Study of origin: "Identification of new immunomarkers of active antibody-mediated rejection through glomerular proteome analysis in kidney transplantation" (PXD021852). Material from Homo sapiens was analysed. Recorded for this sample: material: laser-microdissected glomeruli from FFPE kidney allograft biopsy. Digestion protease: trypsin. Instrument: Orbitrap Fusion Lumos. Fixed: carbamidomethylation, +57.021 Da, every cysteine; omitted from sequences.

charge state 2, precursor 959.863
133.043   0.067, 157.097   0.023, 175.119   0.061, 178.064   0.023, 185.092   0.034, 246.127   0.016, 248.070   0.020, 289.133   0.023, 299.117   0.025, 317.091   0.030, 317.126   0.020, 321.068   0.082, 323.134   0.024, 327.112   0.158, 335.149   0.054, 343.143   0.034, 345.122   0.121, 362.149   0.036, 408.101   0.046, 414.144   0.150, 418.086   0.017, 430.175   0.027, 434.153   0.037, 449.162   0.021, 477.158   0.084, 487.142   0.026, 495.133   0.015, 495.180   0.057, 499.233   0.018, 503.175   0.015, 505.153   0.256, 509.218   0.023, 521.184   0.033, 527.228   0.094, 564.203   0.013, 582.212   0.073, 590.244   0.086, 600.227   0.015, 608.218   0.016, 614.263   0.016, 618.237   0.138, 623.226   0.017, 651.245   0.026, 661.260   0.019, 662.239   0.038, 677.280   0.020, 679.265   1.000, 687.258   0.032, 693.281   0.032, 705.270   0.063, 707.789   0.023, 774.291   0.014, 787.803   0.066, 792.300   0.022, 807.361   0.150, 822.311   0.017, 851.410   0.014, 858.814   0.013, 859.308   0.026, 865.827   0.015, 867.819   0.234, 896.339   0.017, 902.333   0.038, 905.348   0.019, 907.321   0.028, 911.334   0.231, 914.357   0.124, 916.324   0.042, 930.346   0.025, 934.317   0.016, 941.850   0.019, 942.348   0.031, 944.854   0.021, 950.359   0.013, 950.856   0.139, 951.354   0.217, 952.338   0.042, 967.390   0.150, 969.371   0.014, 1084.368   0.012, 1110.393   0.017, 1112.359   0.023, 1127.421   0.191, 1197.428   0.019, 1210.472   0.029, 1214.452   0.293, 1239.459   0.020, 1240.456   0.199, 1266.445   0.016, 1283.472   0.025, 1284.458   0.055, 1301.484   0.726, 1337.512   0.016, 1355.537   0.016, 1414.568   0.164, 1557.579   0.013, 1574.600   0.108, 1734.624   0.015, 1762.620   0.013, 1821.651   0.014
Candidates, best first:
1. PSCCISSCCKPSCCR (very high)
Modified residues: only the fixed ones | Chemical formula: C70H119N25O26S6 | Monoisotopic mass: 1917.7082 Da | Explained intensity: 84% | Source protein: Keratin-associated protein 4-3 (KRTAP4-3, Q9BYR4) | Precursor neutral mass: 1917.711 Da | Order taken from the database: none
Assigned peaks: 133.043: imm. C(cam) | 157.097: a2 | 175.119: y1 | 185.092: b2 | 248.070: int SC | 289.133: int CK | 317.126: a3 | 321.068: int CC | 327.112: b3-H2O | 335.149: y2 | 345.122: b3 | 408.101: int SCC | 434.153: int CCI | 449.162: int CCK | 477.158: a4 | 487.142: b4-H2O | 495.133: int SSCC | 495.180: y3 | 505.153: b4 | 521.184: int SCCI | 564.203: y4-H2O | 582.212: y4 | 590.244: a5 | 600.227: b5-H2O | 618.237: b5 | 651.245: y10++ | 661.260: y5-H2O | 662.239: y5-NH3 | 679.265: y5 | 687.258: b6-H2O | 705.270: b6 | 707.789: y11++ | 774.291: b7-H2O | 787.803: y12++ | 792.300: b7 | 807.361: y6 | 858.814: y13-H2O++ | 859.308: y13-NH3++ | 867.819: y13++ | 902.333: y14-H2O++ | 911.334: y14++ | 934.317: b8-H2O | 950.359: y7-NH3 | 950.856: parent-H2O++ | 951.354: parent-NH3++ | 952.338: b8 | 967.390: y7 | 1084.368: a9 | 1110.393: y8-NH3 | 1112.359: b9 | 1127.421: y8 | 1197.428: y9-NH3 | 1214.452: y9 | 1240.456: b10 | 1283.472: y10-H2O | 1284.458: y10-NH3 | 1301.484: y10 | 1337.512: b11 | 1414.568: y11 | 1557.579: y12-NH3 | 1574.600: y12 | 1734.624: y13 | 1821.651: y14